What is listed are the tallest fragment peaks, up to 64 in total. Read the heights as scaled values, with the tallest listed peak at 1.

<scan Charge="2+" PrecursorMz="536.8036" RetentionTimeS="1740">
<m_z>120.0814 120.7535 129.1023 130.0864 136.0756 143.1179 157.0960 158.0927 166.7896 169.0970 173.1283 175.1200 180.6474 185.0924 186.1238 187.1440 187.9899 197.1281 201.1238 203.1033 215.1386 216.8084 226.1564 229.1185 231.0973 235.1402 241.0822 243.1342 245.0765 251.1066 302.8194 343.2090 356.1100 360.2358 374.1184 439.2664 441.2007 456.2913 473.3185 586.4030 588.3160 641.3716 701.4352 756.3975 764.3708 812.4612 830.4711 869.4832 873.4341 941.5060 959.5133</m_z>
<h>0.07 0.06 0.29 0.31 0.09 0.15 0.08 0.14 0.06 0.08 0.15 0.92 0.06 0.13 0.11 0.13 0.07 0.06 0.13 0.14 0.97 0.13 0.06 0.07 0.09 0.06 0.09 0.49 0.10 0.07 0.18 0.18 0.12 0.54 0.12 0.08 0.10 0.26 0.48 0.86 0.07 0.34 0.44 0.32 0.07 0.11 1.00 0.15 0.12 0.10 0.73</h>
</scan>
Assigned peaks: 175.1200 [y1], 360.2358 [y3], 473.3185 [y4], 586.4030 [y5], 701.4352 [y6], 830.4711 [y7], 959.5133 [y8], 243.1342 [b2], 158.0927 [y1-NH3], 343.2090 [y3-NH3], 456.2913 [y4-NH3], 812.4612 [y7-H2O], 941.5060 [y8-H2O], 215.1386 [a2], 186.1238 [int. GK], 201.1238 [int. DL-CO], 229.1185 [int. DL], 245.0765 [int. ED], 356.1100 [int. EED-H2O], 374.1184 [int. EED]
First choice: IEEDLLGKR [0.99]
Modifications: none
Elemental formula: C46H81N13O16
Bonds covered: 7 of 8
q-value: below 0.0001
Source protein: Aspartate ammonia-lyase (aspA, B4EXE5)
Protein positions: 7-15
Organism: Proteus mirabilis

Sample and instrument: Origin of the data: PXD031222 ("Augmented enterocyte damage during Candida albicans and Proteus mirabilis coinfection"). The study covers Candida albicans and Proteus mirabilis HI4320. Sample details: strain: HI4320; medium: KBM cell culture medium; treatment: none (unconditioned medium); time: 5 h. The sample was digested using trypsin. The peptides were measured on Q Exactive HF.